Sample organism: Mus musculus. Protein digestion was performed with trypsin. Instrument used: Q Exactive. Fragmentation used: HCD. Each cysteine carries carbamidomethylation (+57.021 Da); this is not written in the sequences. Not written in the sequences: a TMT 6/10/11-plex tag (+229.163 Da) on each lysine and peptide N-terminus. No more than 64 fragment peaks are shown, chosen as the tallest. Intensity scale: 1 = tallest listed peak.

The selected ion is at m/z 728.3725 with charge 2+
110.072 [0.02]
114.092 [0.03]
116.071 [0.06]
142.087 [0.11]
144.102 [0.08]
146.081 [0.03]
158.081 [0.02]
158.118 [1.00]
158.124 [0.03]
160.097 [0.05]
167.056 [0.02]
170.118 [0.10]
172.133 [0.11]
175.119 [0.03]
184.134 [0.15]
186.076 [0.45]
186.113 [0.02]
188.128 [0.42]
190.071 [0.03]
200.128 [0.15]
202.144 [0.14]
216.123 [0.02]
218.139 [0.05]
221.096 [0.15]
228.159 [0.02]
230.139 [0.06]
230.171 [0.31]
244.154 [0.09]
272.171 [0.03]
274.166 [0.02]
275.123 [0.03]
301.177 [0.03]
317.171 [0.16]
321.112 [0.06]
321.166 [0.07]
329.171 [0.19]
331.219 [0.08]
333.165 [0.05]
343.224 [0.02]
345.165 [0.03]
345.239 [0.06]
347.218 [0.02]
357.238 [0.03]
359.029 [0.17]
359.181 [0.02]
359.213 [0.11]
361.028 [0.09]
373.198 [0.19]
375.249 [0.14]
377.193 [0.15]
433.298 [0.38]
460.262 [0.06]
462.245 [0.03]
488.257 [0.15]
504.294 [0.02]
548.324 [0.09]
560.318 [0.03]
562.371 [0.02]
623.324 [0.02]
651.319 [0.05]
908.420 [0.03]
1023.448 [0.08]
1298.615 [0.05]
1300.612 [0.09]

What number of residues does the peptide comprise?
It has 8 residues.

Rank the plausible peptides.
EEYQEDGK
Conf.: 98%

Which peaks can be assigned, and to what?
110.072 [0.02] none
114.092 [0.03] none
116.071 [0.06] none
142.087 [0.11] none
144.102 [0.08] none
146.081 [0.03] none
158.081 [0.02] none
158.118 [1.00] none
158.124 [0.03] none
160.097 [0.05] none
167.056 [0.02] none
170.118 [0.10] none
172.133 [0.11] none
175.119 [0.03] none
184.134 [0.15] none
186.076 [0.45] none
186.113 [0.02] none
188.128 [0.42] none
190.071 [0.03] none
200.128 [0.15] none
202.144 [0.14] none
216.123 [0.02] none
218.139 [0.05] none
221.096 [0.15] none
228.159 [0.02] none
230.139 [0.06] none
230.171 [0.31] cleaved tag
244.154 [0.09] none
272.171 [0.03] none
274.166 [0.02] none
275.123 [0.03] none
301.177 [0.03] none
317.171 [0.16] none
321.112 [0.06] none
321.166 [0.07] none
329.171 [0.19] none
331.219 [0.08] a1+
333.165 [0.05] none
343.224 [0.02] none
345.165 [0.03] none
345.239 [0.06] none
347.218 [0.02] none
357.238 [0.03] none
359.029 [0.17] none
359.181 [0.02] none
359.213 [0.11] b1+
361.028 [0.09] none
373.198 [0.19] none
375.249 [0.14] none
377.193 [0.15] none
433.298 [0.38] y2+
460.262 [0.06] a2+
462.245 [0.03] none
488.257 [0.15] b2+
504.294 [0.02] none
548.324 [0.09] y3+
560.318 [0.03] none
562.371 [0.02] none
623.324 [0.02] a3+
651.319 [0.05] b3+
908.420 [0.03] b5+
1023.448 [0.08] b6+
1298.615 [0.05] none
1300.612 [0.09] none

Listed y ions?
y2 and y3.

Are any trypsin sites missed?
The peptide contains none.

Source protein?
Anoctamin-10 (Ano10, Q8BH79), residues 649 to 656.